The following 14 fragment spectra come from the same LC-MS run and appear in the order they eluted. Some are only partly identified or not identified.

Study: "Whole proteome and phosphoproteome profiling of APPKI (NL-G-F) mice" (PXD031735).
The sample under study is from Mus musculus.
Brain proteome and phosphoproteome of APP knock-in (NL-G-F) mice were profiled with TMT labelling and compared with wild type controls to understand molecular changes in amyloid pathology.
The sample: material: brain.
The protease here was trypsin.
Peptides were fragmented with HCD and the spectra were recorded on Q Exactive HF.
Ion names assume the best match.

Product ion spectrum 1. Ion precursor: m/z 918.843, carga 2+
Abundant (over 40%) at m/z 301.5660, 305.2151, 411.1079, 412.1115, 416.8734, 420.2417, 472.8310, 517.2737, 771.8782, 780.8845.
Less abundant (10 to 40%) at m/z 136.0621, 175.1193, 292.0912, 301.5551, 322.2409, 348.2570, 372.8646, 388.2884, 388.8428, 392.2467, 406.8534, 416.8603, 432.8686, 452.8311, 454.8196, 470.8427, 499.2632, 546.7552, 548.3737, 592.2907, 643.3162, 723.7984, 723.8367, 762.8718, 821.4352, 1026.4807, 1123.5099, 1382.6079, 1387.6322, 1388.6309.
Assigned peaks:
175.1193	y(1)
517.2737	y(5)
420.2417	b(1)
592.2907	b(3)
499.2632	y(5)-H2O
643.3162	y(7)-H3PO4
392.2467	a(1)
305.2151	intact tag
Suggested sequence: (+304.21)-DGDS(+79.97)GS(+79.97)LGS(+79.97)PSASR [fair]

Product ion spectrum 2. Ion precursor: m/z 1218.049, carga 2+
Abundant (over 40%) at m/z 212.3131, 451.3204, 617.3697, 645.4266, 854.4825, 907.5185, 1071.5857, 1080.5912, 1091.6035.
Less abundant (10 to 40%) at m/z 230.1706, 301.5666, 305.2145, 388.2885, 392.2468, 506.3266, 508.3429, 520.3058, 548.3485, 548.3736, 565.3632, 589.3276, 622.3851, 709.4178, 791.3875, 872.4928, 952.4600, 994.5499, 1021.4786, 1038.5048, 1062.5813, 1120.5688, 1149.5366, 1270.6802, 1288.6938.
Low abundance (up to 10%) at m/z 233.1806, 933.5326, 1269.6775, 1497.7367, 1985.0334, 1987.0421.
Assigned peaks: none made
Suggested sequence: no peptide assigned

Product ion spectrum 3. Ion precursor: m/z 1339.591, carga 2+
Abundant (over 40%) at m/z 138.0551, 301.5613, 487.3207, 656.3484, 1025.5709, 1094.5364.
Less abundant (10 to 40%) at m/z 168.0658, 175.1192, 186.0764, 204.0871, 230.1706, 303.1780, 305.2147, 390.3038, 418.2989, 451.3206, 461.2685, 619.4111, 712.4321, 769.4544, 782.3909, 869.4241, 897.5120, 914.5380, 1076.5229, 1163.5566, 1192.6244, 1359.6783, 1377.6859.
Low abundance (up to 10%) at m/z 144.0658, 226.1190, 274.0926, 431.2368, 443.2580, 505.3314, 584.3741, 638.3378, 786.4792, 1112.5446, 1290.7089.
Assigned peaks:
175.1192	y(1)
303.1780	y(2)
431.2368	y(3)
656.3484	y(5)
418.2989	b(1)
782.3909	y(7)-H3PO4
869.4241	y(8)-H3PO4
1094.5364	y(10)-H3PO4
487.3207	b(2)-H3PO4
584.3741	b(3)-H3PO4
712.4321	b(4)-H3PO4
769.4544	b(5)-H3PO4
897.5120	b(6)-H3PO4
1025.5709	b(7)-H3PO4
390.3038	a(1)
226.1190	int PQ
305.2147	intact tag
Suggested sequence: (+304.21)-LS(+79.97)PQGQQPVS(+79.97)PQSGS(+79.97)PQQQR [firm]
Calculated mass: 2677.1624 Da
Explained intensity: 55%
Order not shown by the fragments: S2-S15, P16-Q17

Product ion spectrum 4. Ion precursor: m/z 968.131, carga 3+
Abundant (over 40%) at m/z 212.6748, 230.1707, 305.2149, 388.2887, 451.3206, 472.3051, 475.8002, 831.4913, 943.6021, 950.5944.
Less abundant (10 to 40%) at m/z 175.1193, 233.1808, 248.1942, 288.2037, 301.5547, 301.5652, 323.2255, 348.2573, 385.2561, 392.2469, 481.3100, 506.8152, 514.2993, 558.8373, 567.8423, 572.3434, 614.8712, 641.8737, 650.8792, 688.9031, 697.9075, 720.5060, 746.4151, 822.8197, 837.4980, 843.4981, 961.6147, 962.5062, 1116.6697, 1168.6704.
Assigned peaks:
451.3206	y(1)
720.5060	y(3)
392.2469	b(1)
943.6021	y(6)-H3PO4
472.3051	y(6)-H3PO4++
614.8712	y(9)-H3PO4++
950.5944	b(4)-H3PO4
475.8002	b(4)-H3PO4++
305.2149	intact tag
Suggested sequence: (+304.21)-SGK(+304.21)S(+79.97)PS(+79.97)PS(+79.97)PTSPGS(+79.97)LRK(+304.21) [speculative] or (+304.21)-SGK(+304.21)S(+79.97)PS(+79.97)PS(+79.97)PTS(+79.97)PGSLRK(+304.21) [speculative] or (+304.21)-SGK(+304.21)S(+79.97)PSPS(+79.97)PTS(+79.97)PGS(+79.97)LRK(+304.21) [speculative] or (+304.21)-SGK(+304.21)S(+79.97)PSPSPT(+79.97)S(+79.97)PGS(+79.97)LRK(+304.21) [speculative]
The fragments leave the site open.

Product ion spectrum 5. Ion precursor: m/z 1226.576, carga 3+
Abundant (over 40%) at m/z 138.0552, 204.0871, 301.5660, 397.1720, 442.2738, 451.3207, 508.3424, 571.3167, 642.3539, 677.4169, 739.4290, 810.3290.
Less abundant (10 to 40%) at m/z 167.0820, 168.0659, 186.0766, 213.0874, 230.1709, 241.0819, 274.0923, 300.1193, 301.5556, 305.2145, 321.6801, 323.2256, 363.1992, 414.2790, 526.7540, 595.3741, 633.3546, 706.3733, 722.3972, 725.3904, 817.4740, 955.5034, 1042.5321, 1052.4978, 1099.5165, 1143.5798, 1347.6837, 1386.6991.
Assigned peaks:
451.3207	y(1)
508.3424	y(2)
595.3741	y(3)
739.4290	y(5)
955.5034	y(7)
1042.5321	y(8)
1143.5798	y(9)
1386.6991	y(12)
442.2738	b(1)
571.3167	b(2)
642.3539	b(3)
321.6801	b(3)++
722.3972	y(5)-NH3
725.3904	b(4)-H2O
363.1992	b(4)-H2O++
414.2790	a(1)
213.0874	int PD
300.1193	int PSD
397.1720	int PPSD
305.2145	intact tag
Suggested sequence: (+304.21)-HEATSEEILS(+79.97)PPSDSGGPDGSVTSSEGSSGK(+304.21) picked at isotope +1 [fair] or (+304.21)-HEAT(+79.97)SEEILSPPSDSGGPDGSVTSSEGSSGK(+304.21) picked at isotope +1 [speculative] or (+304.21)-HEATS(+79.97)EEILSPPSDSGGPDGSVTSSEGSSGK(+304.21) picked at isotope +1 [speculative]
The fragments leave the site open.

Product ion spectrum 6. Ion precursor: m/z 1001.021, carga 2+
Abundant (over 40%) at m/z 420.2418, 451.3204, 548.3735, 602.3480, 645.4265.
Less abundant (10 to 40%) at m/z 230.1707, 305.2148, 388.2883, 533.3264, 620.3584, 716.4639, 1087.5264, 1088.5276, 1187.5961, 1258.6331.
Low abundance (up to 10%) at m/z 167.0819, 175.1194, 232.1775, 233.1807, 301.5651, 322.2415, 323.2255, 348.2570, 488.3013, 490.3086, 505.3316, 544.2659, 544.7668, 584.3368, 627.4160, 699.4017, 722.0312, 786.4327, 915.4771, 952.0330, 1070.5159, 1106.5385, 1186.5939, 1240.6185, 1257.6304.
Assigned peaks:
451.3204	y(1)
548.3735	y(2)
645.4265	y(3)
716.4639	y(4)
420.2418	b(1)
533.3264	b(2)
620.3584	b(3)
627.4160	y(3)-H2O
602.3480	b(3)-H2O
699.4017	b(4)-H2O
786.4327	b(5)-H3PO4
915.4771	b(6)-H3PO4
1087.5264	b(8)-H3PO4
1186.5939	b(9)-H3PO4
1257.6304	b(10)-H3PO4
505.3316	a(2)
305.2148	intact tag
1088.5276	b(8)-H3PO4 13C
1187.5961	b(9)-H3PO4 13C
1258.6331	b(10)-H3PO4 13C
Suggested sequence: (+304.21)-DLSPS(+79.97)EGDVAPPK(+304.21) picked at isotope +1 [tentative] or (+304.21)-DLS(+79.97)PSEGDVAPPK(+304.21) picked at isotope +1 [tentative]
The fragments leave the site open.

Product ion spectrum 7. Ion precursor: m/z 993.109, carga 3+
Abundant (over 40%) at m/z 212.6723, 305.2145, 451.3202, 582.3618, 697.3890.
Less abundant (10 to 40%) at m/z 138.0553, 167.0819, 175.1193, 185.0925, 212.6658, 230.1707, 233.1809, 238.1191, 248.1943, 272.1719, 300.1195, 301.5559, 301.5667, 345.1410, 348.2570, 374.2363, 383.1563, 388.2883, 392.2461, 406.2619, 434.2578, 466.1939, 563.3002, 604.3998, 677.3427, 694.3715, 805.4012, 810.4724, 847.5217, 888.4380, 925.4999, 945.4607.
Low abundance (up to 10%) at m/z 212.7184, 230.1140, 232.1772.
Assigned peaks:
451.3202	y(1)
582.3618	y(2)
697.3890	y(3)
810.4724	y(4)
925.4999	y(5)
434.2578	b(1)
563.3002	b(2)
677.3427	b(3)
805.4012	b(4)
888.4380	b(5)-H3PO4
945.4607	b(6)-H3PO4
406.2619	a(1)
167.0819	int PS-H2O
185.0925	int PS
230.1140	int TQ
300.1195	int PSD
345.1410	int DTQ
305.2145	intact tag
Suggested sequence: (+304.21)-EENQT(+79.97)GPTTT(+79.97)PSDTQDLDMK(+304.21) picked at isotope +1 [speculative] or (+304.21)-EENQT(+79.97)GPTTTPS(+79.97)DTQDLDMK(+304.21) picked at isotope +1 [speculative] or (+304.21)-EENQT(+79.97)GPTT(+79.97)TPSDTQDLDMK(+304.21) picked at isotope +1 [speculative] or (+304.21)-EENQT(+79.97)GPTTTPSDT(+79.97)QDLDMK(+304.21) picked at isotope +1 [speculative]
The fragments leave the site open.

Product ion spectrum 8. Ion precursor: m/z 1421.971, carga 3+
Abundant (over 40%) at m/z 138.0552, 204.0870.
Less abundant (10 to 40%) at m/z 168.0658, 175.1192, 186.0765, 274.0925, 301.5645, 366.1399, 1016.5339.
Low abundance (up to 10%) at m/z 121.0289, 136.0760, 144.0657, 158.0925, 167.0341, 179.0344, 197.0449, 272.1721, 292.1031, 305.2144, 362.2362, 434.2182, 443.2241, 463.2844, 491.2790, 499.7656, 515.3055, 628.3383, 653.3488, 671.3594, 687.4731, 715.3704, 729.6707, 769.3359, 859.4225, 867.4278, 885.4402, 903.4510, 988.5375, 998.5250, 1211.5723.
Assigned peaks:
175.1192	y(1)
515.3055	y(4)
769.3359	y(6)
362.2362	b(1)
491.2790	b(2)
628.3383	b(3)
715.3704	b(4)
903.4510	b(6)
1016.5339	b(7)
158.0925	y(1)-NH3
671.3594	y(6)-H3PO4
885.4402	b(6)-H2O
443.2241	b(6)-H2O++
998.5250	b(7)-H2O
499.7656	b(7)-H2O++
463.2844	a(2)
988.5375	a(7)
136.0760	immonium Y
305.2144	intact tag
Suggested sequence: (+304.21)-GEHSSTLPAST(+79.97)PSYTSGTSPTSLSSLEEDSDSS(+79.97)PSRR picked at isotope +2 [tentative] or (+304.21)-GEHSSTLPAST(+79.97)PSYTSGTSPTSLSSLEEDSDS(+79.97)SPSRR picked at isotope +2 [speculative] or (+304.21)-GEHSSTLPASTPSYTSGTS(+79.97)PTSLSSLEEDSDS(+79.97)SPSRR picked at isotope +2 [speculative]
The fragments leave the site open.

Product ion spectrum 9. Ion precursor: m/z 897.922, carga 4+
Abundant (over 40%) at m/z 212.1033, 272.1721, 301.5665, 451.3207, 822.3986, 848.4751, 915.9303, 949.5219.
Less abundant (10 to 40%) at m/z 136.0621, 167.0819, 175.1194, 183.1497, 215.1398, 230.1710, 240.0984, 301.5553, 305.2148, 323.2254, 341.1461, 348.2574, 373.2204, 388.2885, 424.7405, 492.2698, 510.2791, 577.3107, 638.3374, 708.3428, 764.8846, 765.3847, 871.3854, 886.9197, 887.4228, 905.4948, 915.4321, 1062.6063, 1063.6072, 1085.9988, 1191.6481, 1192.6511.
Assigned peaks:
175.1194	y(1)
272.1721	y(2)
373.2204	y(3)
510.2791	y(4)
638.3374	y(5)
848.4751	y(7)
424.7405	y(7)++
949.5219	y(8)
1062.6063	y(9)
1191.6481	y(10)
871.3854	b(11)++
492.2698	y(4)-H2O
708.3428	b(9)-H3PO4++
764.8846	b(10)-H3PO4++
822.3986	b(11)-H3PO4++
886.9197	b(12)-H3PO4++
915.4321	b(13)-H3PO4++
212.1033	int PN
215.1398	int IT
341.1461	int PNE
577.3107	int PLQHT
305.2148	intact tag
765.3847	b(10)-H3PO4++ 13C
887.4228	b(12)-H3PO4++ 13C
915.9303	b(13)-H3PO4++ 13C
1063.6072	y(9) 13C
1192.6511	y(10) 13C
Suggested sequence: (+304.21)-YS(+79.97)EERESTFLDEGPNEQEITPLQHTPR picked at isotope +2 [tentative] or (+304.21)-YSEERES(+79.97)TFLDEGPNEQEITPLQHTPR picked at isotope +2 [speculative] or (+304.21)-YSEEREST(+79.97)FLDEGPNEQEITPLQHTPR picked at isotope +2 [speculative]
The fragments leave the site open.

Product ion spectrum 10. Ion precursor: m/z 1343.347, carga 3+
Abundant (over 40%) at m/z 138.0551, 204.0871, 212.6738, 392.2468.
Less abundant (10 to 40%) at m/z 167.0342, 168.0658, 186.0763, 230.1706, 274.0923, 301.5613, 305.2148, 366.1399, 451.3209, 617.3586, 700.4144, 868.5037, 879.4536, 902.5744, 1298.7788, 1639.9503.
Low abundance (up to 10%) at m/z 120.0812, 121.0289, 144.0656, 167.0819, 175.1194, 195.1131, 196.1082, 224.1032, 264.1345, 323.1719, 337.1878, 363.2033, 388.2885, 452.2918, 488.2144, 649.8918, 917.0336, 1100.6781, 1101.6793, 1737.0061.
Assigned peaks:
451.3209	y(1)
902.5744	y(5)
1100.6781	y(7)
1298.7788	y(9)
649.8918	y(9)++
700.4144	y(10)++
868.5037	y(14)++
917.0336	y(15)++
392.2468	b(1)
617.3586	b(4)
879.4536	b(6)
337.1878	int PPAA
363.2033	int PPPA
488.2144	int PGAFD
120.0812	immonium F
305.2148	intact tag
1101.6793	y(7) 13C
Suggested sequence: (+304.21)-SPGAFDM(+15.99)SGVGGSLAESVGS(+79.97)PPPAATPTPTPPTRK(+304.21) picked at isotope +2 [speculative] or (+304.21)-SPGAFDM(+15.99)S(+79.97)GVGGSLAESVGSPPPAATPTPTPPTRK(+304.21) picked at isotope +2 [speculative] or (+304.21)-SPGAFDM(+15.99)SGVGGS(+79.97)LAESVGSPPPAATPTPTPPTRK(+304.21) picked at isotope +2 [speculative] or (+304.21)-SPGAFDM(+15.99)SGVGGSLAES(+79.97)VGSPPPAATPTPTPPTRK(+304.21) picked at isotope +2 [speculative]
The fragments leave the site open.

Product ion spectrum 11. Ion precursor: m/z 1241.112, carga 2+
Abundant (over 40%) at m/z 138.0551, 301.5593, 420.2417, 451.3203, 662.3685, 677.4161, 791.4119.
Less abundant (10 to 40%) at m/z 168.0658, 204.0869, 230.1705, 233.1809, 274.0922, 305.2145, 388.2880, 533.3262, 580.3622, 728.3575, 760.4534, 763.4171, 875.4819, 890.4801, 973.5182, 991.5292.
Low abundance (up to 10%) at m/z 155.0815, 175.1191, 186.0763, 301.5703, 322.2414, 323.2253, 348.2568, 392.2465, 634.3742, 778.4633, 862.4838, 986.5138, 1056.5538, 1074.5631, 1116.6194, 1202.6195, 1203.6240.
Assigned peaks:
451.3203	y(1)
580.3622	y(2)
677.4161	y(3)
420.2417	b(1)
533.3262	b(2)
662.3685	b(3)
791.4119	b(4)
890.4801	b(5)
991.5292	b(6)
760.4534	y(4)-H3PO4
875.4819	y(5)-H3PO4
1116.6194	y(7)-H3PO4
973.5182	b(6)-H2O
1074.5631	b(7)-CH4SO
1202.6195	b(8)-CH4SO
392.2465	a(1)
634.3742	a(3)
763.4171	a(4)
862.4838	a(5)
305.2145	intact tag
1203.6240	b(8)-CH4SO 13C
Suggested sequence: (+304.21)-DLEEVTM(+15.99)QLQDT(+79.97)PEK(+304.21) picked at isotope +1 [firm]
Calculated mass: 2479.2050 Da
Explained intensity: 69%
Order not shown by the fragments: M7-T12

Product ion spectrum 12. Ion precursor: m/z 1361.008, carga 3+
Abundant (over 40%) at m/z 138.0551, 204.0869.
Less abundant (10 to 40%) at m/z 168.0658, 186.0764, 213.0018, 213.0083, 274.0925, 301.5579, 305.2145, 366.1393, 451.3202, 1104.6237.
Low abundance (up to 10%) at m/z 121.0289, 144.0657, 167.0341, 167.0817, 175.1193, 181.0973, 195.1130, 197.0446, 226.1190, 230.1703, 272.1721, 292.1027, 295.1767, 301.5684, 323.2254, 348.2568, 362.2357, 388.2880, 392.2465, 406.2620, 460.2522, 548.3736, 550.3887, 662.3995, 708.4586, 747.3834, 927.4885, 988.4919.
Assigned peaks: none made
Suggested sequence: no peptide assigned

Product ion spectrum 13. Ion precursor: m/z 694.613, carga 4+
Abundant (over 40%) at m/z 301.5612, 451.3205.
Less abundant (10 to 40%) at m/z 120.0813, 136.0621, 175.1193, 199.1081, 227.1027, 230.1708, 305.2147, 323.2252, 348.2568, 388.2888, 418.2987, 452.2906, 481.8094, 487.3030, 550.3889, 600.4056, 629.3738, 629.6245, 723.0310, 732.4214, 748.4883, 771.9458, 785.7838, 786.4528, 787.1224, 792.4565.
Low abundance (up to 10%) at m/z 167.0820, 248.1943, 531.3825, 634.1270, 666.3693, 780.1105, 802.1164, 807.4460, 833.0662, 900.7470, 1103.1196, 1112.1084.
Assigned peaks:
451.3205	y(1)
550.3889	y(2)
748.4883	y(4)
418.2987	b(1)
531.3825	b(2)
600.4056	b(3)-H3PO4
452.2906	b(5)-H3PO4++
120.0813	immonium F
305.2147	intact tag
Suggested sequence: (+304.21)-LLS(+79.97)FRS(+79.97)M(+15.99)EETRPVPTVK(+304.21) picked at isotope +1 [tentative] or (+304.21)-LLS(+79.97)FRSM(+15.99)EET(+79.97)RPVPTVK(+304.21) picked at isotope +1 [tentative]
The fragments leave the site open.

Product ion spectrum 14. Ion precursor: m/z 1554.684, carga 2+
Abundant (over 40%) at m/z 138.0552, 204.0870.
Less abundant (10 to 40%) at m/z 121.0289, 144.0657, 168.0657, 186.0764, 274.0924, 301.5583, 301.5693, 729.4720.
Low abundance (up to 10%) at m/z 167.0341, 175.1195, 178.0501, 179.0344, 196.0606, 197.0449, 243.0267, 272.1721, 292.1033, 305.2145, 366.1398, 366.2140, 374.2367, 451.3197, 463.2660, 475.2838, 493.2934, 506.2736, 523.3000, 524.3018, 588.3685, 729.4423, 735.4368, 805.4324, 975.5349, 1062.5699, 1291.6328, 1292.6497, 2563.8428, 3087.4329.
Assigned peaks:
175.1195	y(1)
272.1721	y(2)
523.3000	y(5)
805.4324	y(9)
975.5349	y(11)
1062.5699	y(12)
1291.6328	y(15)
506.2736	y(5)-NH3
475.2838	b(2)-H3PO4
588.3685	b(3)-H3PO4
735.4368	b(4)-H3PO4
305.2145	intact tag
524.3018	y(5) 13C
Suggested sequence: (+304.21)-S(+79.97)TLFLS(+79.97)TDAGDEDGGDSGLGPGAPPGPR picked at isotope +1 [tentative] or (+304.21)-S(+79.97)TLFLST(+79.97)DAGDEDGGDSGLGPGAPPGPR picked at isotope +1 [speculative]
The fragments leave the site open.